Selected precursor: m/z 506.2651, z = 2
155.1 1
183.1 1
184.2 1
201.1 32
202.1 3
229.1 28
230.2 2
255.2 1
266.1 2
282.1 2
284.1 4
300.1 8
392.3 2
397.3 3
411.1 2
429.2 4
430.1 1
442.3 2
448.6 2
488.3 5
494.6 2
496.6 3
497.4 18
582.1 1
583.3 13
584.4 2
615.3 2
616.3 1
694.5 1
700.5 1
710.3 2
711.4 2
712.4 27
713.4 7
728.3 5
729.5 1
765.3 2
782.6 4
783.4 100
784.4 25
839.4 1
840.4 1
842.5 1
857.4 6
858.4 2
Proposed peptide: DLAEWLEK[Label:13C(6)15N(2)]
Confidence: 0.99
Other possibilities: none
Chemical formula: C40[13C]6H70N8[15N]2O15 | Monoisotopic mass: 1010.5164 Da | Bond coverage: 6 of 7 | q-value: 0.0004 | Protein's organism: Homo sapiens | Order not shown by the fragments: D1-L2
Peak labels: 155.1 y1 +K[Label:13C(6)15N(2)] | 284.1 y2 +E | 397.3 y3 +L | 583.3 y4 +W | 712.4 y5 +E | 783.4 y6 +A | 229.1 b2 +DL | 300.1 b3 +A | 429.2 b4 +E | 615.3 b5 +W | 728.3 b6 +L | 857.4 b7 +E | 266.1 y2-H2O | 765.3 y6-H2O | 282.1 b3-H2O | 201.1 a2 | 497.4 precursor-H2O++ | 430.1 b4 isotope | 584.4 y4 isotope | 713.4 y5 isotope | 729.5 b6 isotope | 784.4 y6 isotope | 858.4 b7 isotope

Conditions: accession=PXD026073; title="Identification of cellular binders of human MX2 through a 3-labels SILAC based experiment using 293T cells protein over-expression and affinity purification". The sample analysed here came from Homo sapiens. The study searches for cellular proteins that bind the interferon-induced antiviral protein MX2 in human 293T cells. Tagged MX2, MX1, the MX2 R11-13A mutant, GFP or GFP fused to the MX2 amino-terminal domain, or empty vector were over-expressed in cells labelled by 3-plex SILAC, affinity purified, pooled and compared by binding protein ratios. Experimental condition: strain: 293T; material: cell lysate; extract: streptavidin affinity purification. Digest: trypsin. The data come from LTQ Orbitrap Velos. Fragment tolerance: 0.5 m/z.